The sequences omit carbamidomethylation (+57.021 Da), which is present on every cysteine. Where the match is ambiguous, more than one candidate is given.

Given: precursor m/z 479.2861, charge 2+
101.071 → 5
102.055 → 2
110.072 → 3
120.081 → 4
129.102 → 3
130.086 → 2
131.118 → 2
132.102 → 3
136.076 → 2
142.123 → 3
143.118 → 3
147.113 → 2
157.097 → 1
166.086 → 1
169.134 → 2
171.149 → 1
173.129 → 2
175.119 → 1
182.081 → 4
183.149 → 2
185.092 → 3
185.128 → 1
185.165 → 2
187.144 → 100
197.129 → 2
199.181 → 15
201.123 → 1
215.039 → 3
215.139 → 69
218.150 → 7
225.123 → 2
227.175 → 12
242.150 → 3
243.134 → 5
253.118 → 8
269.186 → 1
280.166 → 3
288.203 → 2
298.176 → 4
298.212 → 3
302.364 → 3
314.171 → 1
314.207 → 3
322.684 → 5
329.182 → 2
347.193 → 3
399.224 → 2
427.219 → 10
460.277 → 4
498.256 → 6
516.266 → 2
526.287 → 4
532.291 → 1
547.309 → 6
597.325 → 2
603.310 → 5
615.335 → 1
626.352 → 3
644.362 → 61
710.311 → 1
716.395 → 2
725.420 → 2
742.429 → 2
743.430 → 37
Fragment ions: 147.11 (y(1)); 218.15 (y(2)); 347.19 (y(3)); 460.28 (y(4)); 547.31 (y(5)); 644.36 (y(6)); 322.68 (y(6)++); 743.43 (y(7)); 215.14 (b(2)); 314.21 (b(3)); 129.10 (y(1)-H2O); 130.09 (y(1)-NH3); 201.12 (y(2)-NH3); 329.18 (y(3)-H2O); 626.35 (y(6)-H2O); 314.17 (y(6)-NH3++); 725.42 (y(7)-H2O); 197.13 (b(2)-H2O); 187.14 (a(2)); 157.10 (int. PS-CO); 185.09 (int. PS); 225.12 (int. LE-H2O); 243.13 (int. LE); 280.17 (int. PSL-H2O); 298.18 (int. PSL); 427.22 (int. PSLE); 498.26 (int. PSLEA); 102.06 (immonium E)
Candidate: TIVPSLEAK - 99%
PTMs: none | Calculated mass: 956.5542 Da

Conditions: In terms of species, the sample is from Legionella pneumophila. enzyme=trypsin. Precursors were fragmented using HCD; instrument: Q Exactive.